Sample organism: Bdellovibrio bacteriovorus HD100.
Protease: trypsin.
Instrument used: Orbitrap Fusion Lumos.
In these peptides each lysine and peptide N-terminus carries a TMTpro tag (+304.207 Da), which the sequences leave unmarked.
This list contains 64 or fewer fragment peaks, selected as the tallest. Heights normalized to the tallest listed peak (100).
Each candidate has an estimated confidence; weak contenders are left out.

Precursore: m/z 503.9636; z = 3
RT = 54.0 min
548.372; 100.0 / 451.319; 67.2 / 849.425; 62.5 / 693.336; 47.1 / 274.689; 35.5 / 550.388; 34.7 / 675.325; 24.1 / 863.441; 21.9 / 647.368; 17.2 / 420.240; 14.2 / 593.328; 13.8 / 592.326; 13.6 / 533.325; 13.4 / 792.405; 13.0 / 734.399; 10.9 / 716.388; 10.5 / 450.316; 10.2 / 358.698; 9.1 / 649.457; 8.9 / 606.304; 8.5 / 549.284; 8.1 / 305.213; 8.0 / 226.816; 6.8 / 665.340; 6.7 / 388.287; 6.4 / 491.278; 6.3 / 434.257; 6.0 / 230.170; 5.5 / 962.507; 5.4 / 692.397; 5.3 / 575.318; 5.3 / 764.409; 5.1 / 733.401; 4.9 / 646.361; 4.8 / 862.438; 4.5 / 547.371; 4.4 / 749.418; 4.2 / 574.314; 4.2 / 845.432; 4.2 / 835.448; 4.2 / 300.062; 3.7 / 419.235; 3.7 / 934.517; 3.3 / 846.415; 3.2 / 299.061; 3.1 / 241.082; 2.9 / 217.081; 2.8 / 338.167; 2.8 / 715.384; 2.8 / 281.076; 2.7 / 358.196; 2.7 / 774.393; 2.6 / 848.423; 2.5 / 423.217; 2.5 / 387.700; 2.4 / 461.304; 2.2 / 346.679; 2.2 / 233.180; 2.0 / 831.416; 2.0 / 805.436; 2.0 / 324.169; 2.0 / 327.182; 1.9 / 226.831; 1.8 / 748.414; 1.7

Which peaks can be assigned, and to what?
274.689 = y2(2+); 305.213 = intact tag; 434.257 = b1; 451.319 = y1; 548.372 = y2; 549.284 = b2; 606.304 = b3; 665.340 = a4; 675.325 = b4-H2O; 693.336 = b4; 764.409 = a5; 774.393 = b5-H2O; 792.405 = b5; 831.416 = b6-H2O; 849.425 = b6; 934.517 = a7; 962.507 = b7

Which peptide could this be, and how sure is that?
EDGSVGIPK
Match probability: 99%
Runners-up: none in contention

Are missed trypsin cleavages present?
None.

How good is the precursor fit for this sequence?
The mass error is -0.4 ppm, as the calculated m/z is 503.9638.

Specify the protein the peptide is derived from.
Serine--tRNA ligase (serS, Q6MRK1), residues 409 to 417.

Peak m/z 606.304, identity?
Identity of m/z 606.304: b3 - the first 3 residues (EDG), charge 1+.